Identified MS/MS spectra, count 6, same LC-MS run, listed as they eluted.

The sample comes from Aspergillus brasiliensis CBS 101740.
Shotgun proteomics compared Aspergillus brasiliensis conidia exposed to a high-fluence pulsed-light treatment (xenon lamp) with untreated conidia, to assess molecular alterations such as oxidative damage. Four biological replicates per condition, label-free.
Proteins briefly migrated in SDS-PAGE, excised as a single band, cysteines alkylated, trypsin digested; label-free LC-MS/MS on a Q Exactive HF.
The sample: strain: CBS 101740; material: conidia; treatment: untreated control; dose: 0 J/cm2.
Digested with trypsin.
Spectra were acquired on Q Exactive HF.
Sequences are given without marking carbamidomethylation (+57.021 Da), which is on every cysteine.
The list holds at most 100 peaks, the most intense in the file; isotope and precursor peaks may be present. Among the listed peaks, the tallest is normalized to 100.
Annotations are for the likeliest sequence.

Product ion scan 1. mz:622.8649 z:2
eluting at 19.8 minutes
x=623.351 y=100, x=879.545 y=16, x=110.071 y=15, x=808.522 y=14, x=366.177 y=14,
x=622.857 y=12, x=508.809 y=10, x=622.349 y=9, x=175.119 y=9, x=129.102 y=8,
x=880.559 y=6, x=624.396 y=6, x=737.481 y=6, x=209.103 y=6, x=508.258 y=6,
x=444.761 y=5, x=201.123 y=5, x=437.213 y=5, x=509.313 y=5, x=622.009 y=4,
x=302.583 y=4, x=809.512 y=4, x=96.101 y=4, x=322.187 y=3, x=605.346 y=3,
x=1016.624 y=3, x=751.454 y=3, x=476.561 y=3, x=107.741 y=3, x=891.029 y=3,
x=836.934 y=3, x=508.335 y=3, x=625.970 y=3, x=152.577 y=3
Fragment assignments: 110.071 [Imm-H], 129.102 [y1-H2O], 201.123 [a2], 209.103 [int(HA)], 322.187 [int(IHA)], 366.177 [b3], 437.213 [b4], 508.258 [b5], 508.809 [y9^2], 509.313 [y9^2 isotope], 737.481 [y6], 808.522 [y7], 879.545 [y8], 1016.624 [y9]
Top candidate: DIHAALAHIRK
Confidence in the match: 0.90
Modifications: none; Explained intensity: 38%; Cleavages seen: 4 of 10; Residues the ladder does not order: D1-I2, L6-K11

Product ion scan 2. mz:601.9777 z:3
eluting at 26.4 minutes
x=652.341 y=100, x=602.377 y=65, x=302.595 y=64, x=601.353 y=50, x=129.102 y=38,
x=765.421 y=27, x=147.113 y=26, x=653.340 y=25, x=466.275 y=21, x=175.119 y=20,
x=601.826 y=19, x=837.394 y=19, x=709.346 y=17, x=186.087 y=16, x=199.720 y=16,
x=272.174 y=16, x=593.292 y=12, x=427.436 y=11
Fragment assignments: 129.102 [y1-H2O], 147.113 [y1], 186.087 [b2], 466.275 [y3], 652.341 [y5], 653.340 [y5 isotope], 709.346 [b6], 765.421 [y6], 837.394 [b8]
Top candidate: GQLHCIGATTLGEYRK
Confidence in the match: 0.90
Modifications: only the fixed ones; Explained intensity: 51%; Cleavages seen: 7 of 15; Residues the ladder does not order: G1-Q2, L3-I6, G7-A8, G12-E13, Y14-R15

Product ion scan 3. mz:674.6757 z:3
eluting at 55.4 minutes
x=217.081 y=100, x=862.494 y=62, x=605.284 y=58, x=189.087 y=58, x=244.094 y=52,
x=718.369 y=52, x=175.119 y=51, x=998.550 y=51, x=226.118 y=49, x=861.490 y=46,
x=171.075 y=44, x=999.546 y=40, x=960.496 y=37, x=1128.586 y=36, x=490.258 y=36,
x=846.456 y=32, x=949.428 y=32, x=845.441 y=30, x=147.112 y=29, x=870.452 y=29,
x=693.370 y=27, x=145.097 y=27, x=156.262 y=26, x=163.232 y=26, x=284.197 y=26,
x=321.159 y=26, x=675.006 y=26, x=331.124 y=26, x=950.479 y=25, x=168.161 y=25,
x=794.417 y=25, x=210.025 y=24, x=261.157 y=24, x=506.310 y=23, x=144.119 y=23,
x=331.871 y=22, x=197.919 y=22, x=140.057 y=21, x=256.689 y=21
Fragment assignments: 147.112 [y1], 244.094 [b2], 261.157 [y2], 331.124 [b3], 490.258 [y5], 605.284 [y6], 718.369 [y7], 846.456 [y8], 949.428 [b8], 960.496 [y9]
Top candidate: DQSKVDEFLNKLDGTANK
Confidence in the match: 0.99
Modifications: none; Explained intensity: 27%; Cleavages seen: 10 of 17; Residues the ladder does not order: D1-Q2, K4-F8, G14-A16

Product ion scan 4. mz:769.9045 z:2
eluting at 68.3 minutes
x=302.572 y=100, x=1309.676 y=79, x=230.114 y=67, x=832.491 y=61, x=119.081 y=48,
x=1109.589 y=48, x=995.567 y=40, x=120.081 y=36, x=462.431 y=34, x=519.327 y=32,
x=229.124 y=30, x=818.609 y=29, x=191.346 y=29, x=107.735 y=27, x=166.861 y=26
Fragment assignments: 120.081 [Imm-F], 230.114 [b2], 832.491 [y7], 995.567 [y8], 1109.589 [y9], 1309.676 [y11]
Top candidate: TQEANYAFLLNVR
Confidence in the match: 0.90
Modifications: none; Explained intensity: 48%; Cleavages seen: 4 of 12; Residues the ladder does not order: T1-Q2, E3-A4, A7-R13

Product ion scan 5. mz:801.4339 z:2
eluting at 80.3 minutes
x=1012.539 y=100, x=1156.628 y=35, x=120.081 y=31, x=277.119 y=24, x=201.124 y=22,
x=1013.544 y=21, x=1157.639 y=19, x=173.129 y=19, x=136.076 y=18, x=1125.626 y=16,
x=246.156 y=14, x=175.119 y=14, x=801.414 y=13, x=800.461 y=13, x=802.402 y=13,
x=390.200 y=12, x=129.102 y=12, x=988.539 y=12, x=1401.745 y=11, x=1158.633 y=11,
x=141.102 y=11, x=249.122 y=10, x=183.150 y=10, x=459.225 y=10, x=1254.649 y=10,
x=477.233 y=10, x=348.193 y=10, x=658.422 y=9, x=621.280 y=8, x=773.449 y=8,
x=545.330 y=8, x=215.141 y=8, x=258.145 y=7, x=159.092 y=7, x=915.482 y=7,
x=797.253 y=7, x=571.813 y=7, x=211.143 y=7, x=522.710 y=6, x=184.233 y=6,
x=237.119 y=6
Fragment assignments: 120.081 [Imm-F], 173.129 [a2], 175.119 [y1], 183.150 [int(LP-CO)], 201.124 [b2], 211.143 [int(LP)], 246.156 [y2], 249.122 [int(FE-CO)], 277.119 [int(FE)], 348.193 [b3], 390.200 [int(IFE)], 459.225 [b4-H2O], 477.233 [b4], 915.482 [y8], 1012.539 [y9], 1013.544 [y9 isotope], 1125.626 [y10], 1254.649 [y11], 1401.745 [y12]
Top candidate: SIFELPIQEAVEAR
Confidence in the match: 0.99
Modifications: none; Explained intensity: 59%; Cleavages seen: 7 of 13; Residues the ladder does not order: S1-I2, I7-E12

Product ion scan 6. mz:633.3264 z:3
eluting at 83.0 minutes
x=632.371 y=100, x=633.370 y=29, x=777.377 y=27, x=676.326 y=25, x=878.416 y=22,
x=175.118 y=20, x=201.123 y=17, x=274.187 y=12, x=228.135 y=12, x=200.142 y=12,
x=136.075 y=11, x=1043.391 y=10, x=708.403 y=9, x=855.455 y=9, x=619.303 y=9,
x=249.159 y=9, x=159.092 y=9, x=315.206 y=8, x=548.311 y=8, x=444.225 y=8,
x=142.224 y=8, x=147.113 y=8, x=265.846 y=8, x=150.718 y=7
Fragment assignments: 175.118 [y1], 200.142 [a2], 228.135 [b2], 274.187 [y2], 619.303 [y5], 676.326 [y6], 708.403 [b7-H2O], 777.377 [y7], 855.455 [b8-H2O], 878.416 [y8]
Top candidate: QVLNLASFFTTGTDEVR
Confidence in the match: 0.90
Modifications: none; Explained intensity: 40%; Cleavages seen: 7 of 16; Residues the ladder does not order: Q1-V2, L3-F9, T13-E15